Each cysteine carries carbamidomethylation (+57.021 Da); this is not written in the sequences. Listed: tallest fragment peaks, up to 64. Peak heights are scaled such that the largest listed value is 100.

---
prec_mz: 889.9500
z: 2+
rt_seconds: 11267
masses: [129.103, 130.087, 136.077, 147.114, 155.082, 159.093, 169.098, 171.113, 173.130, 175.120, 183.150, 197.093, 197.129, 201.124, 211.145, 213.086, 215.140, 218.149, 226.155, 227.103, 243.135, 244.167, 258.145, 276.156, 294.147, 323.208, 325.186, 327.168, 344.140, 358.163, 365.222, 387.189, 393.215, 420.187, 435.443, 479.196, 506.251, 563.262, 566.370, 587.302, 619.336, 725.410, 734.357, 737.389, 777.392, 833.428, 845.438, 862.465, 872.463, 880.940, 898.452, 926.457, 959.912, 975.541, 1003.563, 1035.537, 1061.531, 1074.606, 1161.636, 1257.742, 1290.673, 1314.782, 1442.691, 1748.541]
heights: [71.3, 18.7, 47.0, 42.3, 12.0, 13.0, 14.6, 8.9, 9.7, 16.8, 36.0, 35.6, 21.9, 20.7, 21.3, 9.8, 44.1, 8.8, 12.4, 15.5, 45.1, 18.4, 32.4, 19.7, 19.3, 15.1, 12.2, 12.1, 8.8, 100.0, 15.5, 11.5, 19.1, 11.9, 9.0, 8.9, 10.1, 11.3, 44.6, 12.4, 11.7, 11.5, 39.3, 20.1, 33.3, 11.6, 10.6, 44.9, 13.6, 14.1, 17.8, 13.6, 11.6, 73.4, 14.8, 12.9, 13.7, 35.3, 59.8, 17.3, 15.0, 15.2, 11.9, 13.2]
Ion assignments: y1-H2O at 129.103, y1-NH3 at 130.087, y1 at 147.114, a2 at 215.140, b2 at 243.135, y2-H2O at 258.145, y2 at 276.156, b3 at 358.163, y3-H2O at 387.189, y4 at 506.251, y5 at 619.336, y6 at 734.357, y7-NH3 at 845.438, y7 at 862.465, parent-H2O²⁺ at 880.940, y8 at 975.541, y9 at 1074.606, y10 at 1161.636, y11 at 1290.673
Best hit: LEDMESVLKDLTEEK [high]
PTMs: none
Elemental formula: C75H127N17O30S
Explained intensity: 48%
Bonds covered: 12 of 14
Species: Homo sapiens
Observed mass: 1777.885 Da

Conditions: This sample is of Homo sapiens origin. Sample conditions: material: colon mucosa biopsy (sigmoid); clinical group: ulcerative colitis (non-inflamed tissue); method: nanoLC C18, Q Exactive Plus, positive DDA, label-free. The peptides result from digestion with trypsin. Fragmentation = HCD.